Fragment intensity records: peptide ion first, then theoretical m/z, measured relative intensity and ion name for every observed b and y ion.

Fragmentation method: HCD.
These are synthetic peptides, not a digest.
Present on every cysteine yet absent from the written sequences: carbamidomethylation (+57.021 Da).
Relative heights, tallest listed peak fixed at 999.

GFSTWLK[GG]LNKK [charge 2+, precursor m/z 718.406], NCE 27
1. 147.113[370] = y1
2. 205.097[220] = b2
3. 275.208[150] = y2
4. 292.129[100] = b3
5. 389.251[130] = y3
6. 502.335[320] = y4
7. 522.322[200] = y7++
8. 572.846[360] = y8++
9. 616.362[999] = y9++
10. 744.473[569] = y5
11. 857.557[729] = y6
12. 1043.636[599] = y7
13. 1047.562[200] = b8
14. 1144.684[180] = y8
15. 1231.716[210] = y9

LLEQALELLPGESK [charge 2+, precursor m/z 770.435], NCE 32
1. 147.113[330] = y1
2. 227.175[549] = b2
3. 234.145[210] = y2
4. 356.218[140] = b3
5. 420.209[60] = y4
6. 517.262[999] = y5
7. 555.314[180] = b5
8. 630.346[310] = y6
9. 743.430[180] = y7
10. 797.440[140] = b7
11. 872.472[250] = y8
12. 985.556[280] = y9
13. 1056.594[160] = y10
14. 1184.652[120] = y11
15. 1313.695[120] = y12

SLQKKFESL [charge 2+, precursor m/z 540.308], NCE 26
1. 132.102[160] = y1
2. 201.123[729] = b2
3. 219.134[669] = y2
4. 329.182[200] = b3
5. 348.177[50] = y3
6. 431.245[779] = b7++
7. 440.250[789] = y7++
8. 474.761[470] = b8++
9. 495.245[70] = y4
10. 496.792[380] = y8++
11. 585.372[160] = b5
12. 623.340[380] = y5
13. 732.440[180] = b6
14. 751.435[809] = y6
15. 861.483[909] = b7
16. 879.493[999] = y7
17. 948.515[70] = b8

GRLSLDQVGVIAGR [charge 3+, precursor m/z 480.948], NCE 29
1. 175.119[40] = y1
2. 208.634[40] = y4++
3. 214.130[10] = b2
4. 232.140[50] = y2
5. 258.169[10] = y5++
6. 303.178[190] = y3
7. 321.682[80] = b6++
8. 385.711[80] = b7++
9. 414.246[30] = b4
10. 416.262[410] = y4
11. 435.246[40] = b8++
12. 463.756[30] = b9++
13. 513.291[10] = b10++
14. 515.330[140] = y5
15. 527.330[90] = b5
16. 572.352[999] = y6
17. 642.357[230] = b6
18. 671.420[130] = y7
19. 770.416[470] = b7
20. 869.484[50] = b8
21. 926.505[110] = b9
22. 1025.574[40] = b10

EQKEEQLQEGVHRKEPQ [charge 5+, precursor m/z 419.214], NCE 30
1. 147.076[310] = y1
2. 244.129[999] = y2
3. 258.108[100] = b2
4. 317.510[60] = y8+++
5. 329.188[20] = y5++
6. 386.677[30] = b6++
7. 397.717[410] = y6++
8. 440.905[20] = y11+++
9. 443.219[40] = b7++
10. 447.251[160] = y7++
11. 475.762[809] = y8++
12. 479.232[240] = b12+++
13. 501.267[30] = y4
14. 507.249[20] = b8++
15. 515.246[130] = b4
16. 540.283[699] = y9++
17. 604.313[210] = y10++
18. 657.368[110] = y5
19. 660.855[50] = y11++
20. 772.347[80] = b6
21. 794.427[100] = y6
22. 950.517[30] = y8

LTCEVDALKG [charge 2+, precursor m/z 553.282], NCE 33
1. 204.134[500] = y2
2. 215.139[440] = b2
3. 317.218[120] = y3
4. 375.170[30] = b3
5. 388.255[230] = y4
6. 446.216[350] = y8++
7. 496.740[200] = y9++
8. 503.282[340] = y5
9. 602.351[400] = y6
10. 603.281[30] = b5
11. 718.308[20] = b6
12. 731.393[450] = y7
13. 789.345[90] = b7
14. 891.424[999] = y8
15. 992.472[480] = y9

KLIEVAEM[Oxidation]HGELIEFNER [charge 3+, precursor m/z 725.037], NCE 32
1. 175.119[215] = y1
2. 242.186[231] = b2
3. 304.162[31] = y2
4. 355.270[184] = b3
5. 418.204[123] = y3
6. 484.313[61] = b4
7. 534.281[31] = b9++
8. 562.792[108] = b10++
9. 565.273[369] = y4
10. 583.381[92] = b5
11. 622.307[384] = y10++
12. 627.313[338] = b11++
13. 654.419[31] = b6
14. 683.855[138] = b12++
15. 694.315[676] = y5
16. 695.825[215] = y11++
17. 740.397[15] = b13++
18. 760.346[61] = y12++
19. 783.461[123] = b7
20. 795.865[292] = y13++
21. 807.400[523] = y6
22. 845.399[307] = y14++
23. 909.920[430] = y15++
24. 920.484[569] = y7
25. 930.496[108] = b8
26. 935.474[200] = b16++
27. 966.462[676] = y16++
28. 1023.004[292] = y17++
29. 1049.526[323] = y8
30. 1106.548[999] = y9
31. 1243.607[384] = y10
32. 1390.642[31] = y11

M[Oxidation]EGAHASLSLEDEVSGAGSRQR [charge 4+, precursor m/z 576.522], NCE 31
1. 175.119[60] = y1
2. 271.605[40] = b5++
3. 277.085[40] = b2
4. 303.178[10] = y2
5. 307.124[30] = b6++
6. 350.640[100] = b7++
7. 366.199[50] = y7++
8. 407.182[40] = b8++
9. 409.715[300] = y8++
10. 450.698[70] = b9++
11. 459.249[310] = y9++
12. 468.567[20] = y13+++
13. 507.240[30] = b10++
14. 523.771[410] = y10++
15. 535.273[10] = y15+++
16. 542.203[40] = b5
17. 564.283[30] = y16+++
18. 571.761[20] = b11++
19. 581.284[999] = y11++
20. 603.332[10] = y5
21. 613.240[30] = b6
22. 629.274[20] = b12++
23. 633.649[40] = y18+++
24. 645.805[979] = y12++
25. 657.328[30] = y19+++
26. 676.335[110] = y20+++
27. 693.796[10] = b13++
28. 700.272[50] = b7
29. 702.347[370] = y13++
30. 719.349[60] = y21+++
31. 745.863[440] = y14++
32. 802.405[90] = y15++
33. 813.356[60] = b8
34. 818.423[30] = y8
35. 845.921[110] = y16++
36. 881.440[70] = y17++
37. 900.388[110] = b9
38. 917.491[20] = y9
39. 1013.472[40] = b10

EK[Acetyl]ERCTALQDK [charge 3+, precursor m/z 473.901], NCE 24
1. 147.113[70] = y1
2. 252.145[80] = y4++
3. 262.140[160] = y2
4. 287.663[40] = y5++
5. 300.155[50] = b2
6. 373.169[120] = b5++
7. 390.198[220] = y3
8. 423.692[40] = b6++
9. 496.253[629] = y8++
10. 503.282[799] = y4
11. 560.774[999] = y9++
12. 574.320[649] = y5
13. 645.827[140] = y10++
14. 675.367[170] = y6
15. 835.398[60] = y7
16. 917.415[20] = b7
17. 1030.499[10] = b8

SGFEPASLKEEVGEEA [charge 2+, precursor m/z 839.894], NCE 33
1. 145.061[80] = b2
2. 219.098[210] = y2
3. 292.129[999] = b3
4. 348.140[20] = y3
5. 405.162[40] = y4
6. 421.172[310] = b4
7. 504.230[50] = y5
8. 518.225[30] = b5
9. 588.283[10] = b11++
10. 589.262[50] = b6
11. 629.812[70] = y12++
12. 633.273[10] = y6
13. 676.294[60] = b7
14. 762.315[10] = y7
15. 789.378[50] = b8
16. 890.410[140] = y8
17. 917.473[10] = b9
18. 1003.494[60] = y9
19. 1046.515[40] = b10
20. 1090.526[100] = y10
21. 1161.563[60] = y11
22. 1175.558[120] = b11
23. 1258.616[430] = y12
24. 1274.626[70] = b12
25. 1331.648[20] = b13
26. 1387.659[20] = y13
27. 1460.690[30] = b14

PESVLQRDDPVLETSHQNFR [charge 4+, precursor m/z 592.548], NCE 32
1. 175.119[160] = y1
2. 227.103[470] = b2
3. 314.135[140] = b3
4. 322.187[40] = y2
5. 351.178[340] = y5++
6. 394.694[170] = y6++
7. 413.203[50] = b4
8. 436.230[150] = y3
9. 445.217[210] = y7++
10. 463.241[40] = b8++
11. 509.739[90] = y8++
12. 520.754[430] = b9++
13. 564.289[400] = y4
14. 566.281[240] = y9++
15. 569.280[40] = b10++
16. 571.948[50] = y14+++
17. 614.634[40] = y15+++
18. 615.815[50] = y10++
19. 618.815[170] = b11++
20. 652.329[300] = y16+++
21. 664.341[539] = y11++
22. 675.357[40] = b12++
23. 685.352[40] = y17+++
24. 701.348[320] = y5
25. 714.363[999] = y18+++
26. 739.878[110] = b13++
27. 757.377[859] = y19+++
28. 788.380[290] = y6
29. 790.402[40] = b14++
30. 889.427[360] = y7
31. 925.474[90] = b8
32. 1018.470[300] = y8
33. 1040.501[100] = b9
34. 1131.554[180] = y9

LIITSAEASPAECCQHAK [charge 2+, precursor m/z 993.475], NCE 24
1. 227.175[180] = b2
2. 441.307[90] = b4
3. 599.376[90] = b6
4. 728.419[160] = b7
5. 773.325[120] = y14++
6. 799.456[200] = b8
7. 803.329[160] = y6
8. 823.849[280] = y15++
9. 880.391[350] = y16++
10. 886.488[170] = b9
11. 1100.461[999] = y9
12. 1187.493[609] = y10
13. 1258.530[410] = y11
14. 1387.573[340] = y12
15. 1458.610[120] = y13
16. 1545.642[70] = y14
17. 1646.690[160] = y15